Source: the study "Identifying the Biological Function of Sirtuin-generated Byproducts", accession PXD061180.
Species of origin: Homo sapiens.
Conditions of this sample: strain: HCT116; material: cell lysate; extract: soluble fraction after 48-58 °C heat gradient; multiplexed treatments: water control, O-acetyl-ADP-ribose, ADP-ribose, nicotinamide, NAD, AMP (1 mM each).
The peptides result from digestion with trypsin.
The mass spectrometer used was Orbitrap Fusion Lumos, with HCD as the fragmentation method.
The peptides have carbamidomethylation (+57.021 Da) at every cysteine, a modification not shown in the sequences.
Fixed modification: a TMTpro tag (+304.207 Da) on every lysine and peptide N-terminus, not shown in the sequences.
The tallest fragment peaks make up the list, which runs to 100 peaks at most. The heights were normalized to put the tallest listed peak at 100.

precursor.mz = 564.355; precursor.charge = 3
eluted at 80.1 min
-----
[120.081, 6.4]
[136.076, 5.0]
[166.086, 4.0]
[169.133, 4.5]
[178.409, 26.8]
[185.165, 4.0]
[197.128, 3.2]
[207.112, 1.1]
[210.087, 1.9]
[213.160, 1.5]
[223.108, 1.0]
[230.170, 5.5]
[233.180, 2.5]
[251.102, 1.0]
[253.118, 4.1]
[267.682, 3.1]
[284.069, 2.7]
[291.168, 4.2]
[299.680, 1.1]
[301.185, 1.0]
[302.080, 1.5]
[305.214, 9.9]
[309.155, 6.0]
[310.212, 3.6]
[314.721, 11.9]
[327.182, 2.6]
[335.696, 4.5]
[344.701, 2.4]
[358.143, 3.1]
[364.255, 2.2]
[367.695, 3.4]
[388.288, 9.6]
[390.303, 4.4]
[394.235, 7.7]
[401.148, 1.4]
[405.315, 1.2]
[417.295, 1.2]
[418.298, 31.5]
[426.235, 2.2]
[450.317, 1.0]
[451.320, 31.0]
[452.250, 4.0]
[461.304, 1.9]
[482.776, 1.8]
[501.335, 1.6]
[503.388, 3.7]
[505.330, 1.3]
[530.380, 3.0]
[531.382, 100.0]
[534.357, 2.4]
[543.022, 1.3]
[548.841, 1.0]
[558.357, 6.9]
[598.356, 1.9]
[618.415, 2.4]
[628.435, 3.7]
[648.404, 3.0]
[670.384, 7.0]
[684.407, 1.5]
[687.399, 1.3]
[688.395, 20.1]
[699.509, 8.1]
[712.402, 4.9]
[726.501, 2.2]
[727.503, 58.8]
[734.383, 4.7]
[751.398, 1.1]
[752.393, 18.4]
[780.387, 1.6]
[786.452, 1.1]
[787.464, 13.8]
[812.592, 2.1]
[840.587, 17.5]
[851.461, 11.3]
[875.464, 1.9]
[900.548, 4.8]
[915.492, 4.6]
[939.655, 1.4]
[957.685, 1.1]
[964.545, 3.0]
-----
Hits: {"LIPVLVN(-nh3)GM(ox)K": 0.70}
Neutral mass: 1690.043 Da
Fragment ions:
y1+: 451.320
y2+: 598.356
y2++: 299.680
y4+: 752.393
y5+: 851.461
y5++: 426.235
y6+: 964.545
y6++: 482.776
b1+: 418.298
b2+: 531.382
b3+: 628.435
b4+: 727.503
b5+: 840.587
b6+: 939.655
y2-CH4SO+: 534.357
y2-CH4SO++: 267.682
y2-NH3++: 291.168
y4-CH4SO+: 688.395
y4-H2O+: 734.383
y5-CH4SO+: 787.464
y5-CH4SO++: 394.235
y6-CH4SO+: 900.548
a1+: 390.303
a2+: 503.388
a4+: 699.509
a5+: 812.592
precursor-CH4SO+++: 543.022
internal-PV-CO: 169.133
internal-VL-CO: 185.165
internal-PV: 197.128
internal-VL: 213.160
internal-N(-nh3)GM(ox): 302.080
internal-IPV: 310.212
internal-VN(-nh3)GM(ox): 401.148
cleaved tag: 305.214